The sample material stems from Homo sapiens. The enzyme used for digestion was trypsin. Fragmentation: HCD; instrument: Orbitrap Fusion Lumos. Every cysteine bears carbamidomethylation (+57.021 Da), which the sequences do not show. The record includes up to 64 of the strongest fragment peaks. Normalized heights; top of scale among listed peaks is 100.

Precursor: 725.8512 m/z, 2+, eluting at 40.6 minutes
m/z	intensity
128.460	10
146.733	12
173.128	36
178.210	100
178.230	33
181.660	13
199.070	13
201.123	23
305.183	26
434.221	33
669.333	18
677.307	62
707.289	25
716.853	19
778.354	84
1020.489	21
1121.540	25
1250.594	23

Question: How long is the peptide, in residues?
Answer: Length: 12 residues.

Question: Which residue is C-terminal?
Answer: R, arginine.

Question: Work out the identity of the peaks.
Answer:
mz,ion
173.13,a2
201.12,b2
434.22,y3
677.31,y6
716.85,parent-H2O++
778.35,y7
1020.49,y8
1121.54,y9
1250.59,y10

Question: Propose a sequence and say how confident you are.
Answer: SLETK[GG]TGADVCR, almost certain